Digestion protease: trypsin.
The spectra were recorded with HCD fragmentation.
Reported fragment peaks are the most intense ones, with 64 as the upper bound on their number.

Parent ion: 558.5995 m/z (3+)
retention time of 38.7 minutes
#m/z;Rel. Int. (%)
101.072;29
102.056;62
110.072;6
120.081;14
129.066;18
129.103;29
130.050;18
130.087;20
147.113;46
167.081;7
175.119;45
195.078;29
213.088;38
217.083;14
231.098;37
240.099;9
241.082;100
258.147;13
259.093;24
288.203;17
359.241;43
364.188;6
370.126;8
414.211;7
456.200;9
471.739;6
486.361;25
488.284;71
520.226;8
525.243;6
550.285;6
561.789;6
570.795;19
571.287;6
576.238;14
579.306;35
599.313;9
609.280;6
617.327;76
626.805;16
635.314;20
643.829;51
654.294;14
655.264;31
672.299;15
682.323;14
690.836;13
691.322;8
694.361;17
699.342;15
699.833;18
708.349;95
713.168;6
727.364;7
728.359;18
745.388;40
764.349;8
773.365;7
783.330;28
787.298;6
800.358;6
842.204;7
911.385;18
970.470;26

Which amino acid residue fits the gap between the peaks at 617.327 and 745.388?
Difference 128.061, in line with glutamine (Q) (residue mass 128.059).

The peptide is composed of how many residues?
It contains 13 residues.

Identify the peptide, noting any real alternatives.
EEEERQQQEEALR
Chance of being right: 99%
Could also be: none found

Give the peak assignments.
imm. Q 101.072
a1 102.056
y1 175.119
a2 231.098
b2-H2O 241.082
b2 259.093
y2 288.203
y3 359.241
y6-H2O²⁺ 364.188
b3-H2O 370.126
int. ERQ 414.211
b7-H2O²⁺ 456.200
y4 488.284
b8-H2O²⁺ 520.226
y9-NH3²⁺ 570.795
y9²⁺ 579.306
y5-H2O 599.313
y5 617.327
y10-NH3²⁺ 635.314
y10²⁺ 643.829
b5-H2O 655.264
y11-H2O²⁺ 699.342
y11-NH3²⁺ 699.833
y11²⁺ 708.349
y6-NH3 728.359
y6 745.388
b6-H2O 783.330
b7-H2O 911.385

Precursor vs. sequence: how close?
The error is +6.8 ppm relative to the theoretical m/z of 558.5957.